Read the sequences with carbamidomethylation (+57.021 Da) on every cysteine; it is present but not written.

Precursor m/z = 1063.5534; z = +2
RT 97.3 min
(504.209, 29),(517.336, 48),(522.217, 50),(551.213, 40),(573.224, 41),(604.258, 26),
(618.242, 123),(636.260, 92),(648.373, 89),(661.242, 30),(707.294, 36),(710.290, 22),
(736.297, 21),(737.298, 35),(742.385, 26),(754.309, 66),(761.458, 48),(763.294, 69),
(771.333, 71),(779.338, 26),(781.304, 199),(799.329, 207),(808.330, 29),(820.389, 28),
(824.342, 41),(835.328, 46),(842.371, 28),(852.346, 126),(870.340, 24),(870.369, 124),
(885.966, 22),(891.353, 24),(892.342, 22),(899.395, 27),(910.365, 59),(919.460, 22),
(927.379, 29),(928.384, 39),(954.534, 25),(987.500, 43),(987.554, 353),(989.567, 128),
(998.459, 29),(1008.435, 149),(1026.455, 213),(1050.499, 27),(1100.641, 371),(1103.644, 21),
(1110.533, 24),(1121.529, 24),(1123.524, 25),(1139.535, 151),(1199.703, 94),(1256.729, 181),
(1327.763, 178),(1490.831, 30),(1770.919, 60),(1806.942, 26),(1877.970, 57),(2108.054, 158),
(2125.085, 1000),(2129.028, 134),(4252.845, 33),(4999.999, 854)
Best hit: TFASDNYAGVLPEIMSALVK
ID confidence: secure
Alternatives: -
Modified residues: none
Chemical formula: C96H152N22O30S
Calculated monoisotopic mass: 2125.0765 Da
Error: +7.4 ppm
Backbone bonds with an ion: 12 of 19
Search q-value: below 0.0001
What each peak is:
(504.209, 29) b5-H2O+,(517.336, 48) y5+,(522.217, 50) b5+,(551.213, 40) unknown,(573.224, 41) unknown,(604.258, 26) unknown,
(618.242, 123) b6-H2O+,(636.260, 92) b6+,(648.373, 89) y6+,(661.242, 30) unknown,(707.294, 36) unknown,(710.290, 22) unknown,
(736.297, 21) unknown,(737.298, 35) unknown,(742.385, 26) unknown,(754.309, 66) unknown,(761.458, 48) y7+,(763.294, 69) unknown,
(771.333, 71) a7+,(779.338, 26) unknown,(781.304, 199) b7-H2O+,(799.329, 207) b7+,(808.330, 29) unknown,(820.389, 28) unknown,
(824.342, 41) unknown,(835.328, 46) unknown,(842.371, 28) a8+,(852.346, 126) b8-H2O+,(870.340, 24) unknown,(870.369, 124) b8+,
(885.966, 22) unknown,(891.353, 24) unknown,(892.342, 22) unknown,(899.395, 27) a9+,(910.365, 59) b9-NH3+,(919.460, 22) unknown,
(927.379, 29) b9+,(928.384, 39) unknown,(954.534, 25) unknown,(987.500, 43) unknown,(987.554, 353) y9+,(989.567, 128) unknown,
(998.459, 29) a10+,(1008.435, 149) b10-H2O+,(1026.455, 213) b10+,(1050.499, 27) unknown,(1100.641, 371) y10+,(1103.644, 21) unknown,
(1110.533, 24) unknown,(1121.529, 24) b11-H2O+,(1123.524, 25) unknown,(1139.535, 151) b11+,(1199.703, 94) y11+,(1256.729, 181) y12+,
(1327.763, 178) y13+,(1490.831, 30) y14+,(1770.919, 60) unknown,(1806.942, 26) y17+,(1877.970, 57) y18+,(2108.054, 158) unknown,
(2125.085, 1000) unknown,(2129.028, 134) unknown,(4252.845, 33) unknown,(4999.999, 854) unknown

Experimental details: Taxon: Adineta vaga. Sample details: material: whole animal soluble protein extract. Proteins were proteolysed with trypsin. What were the spectra measured on? timsTOF Pro.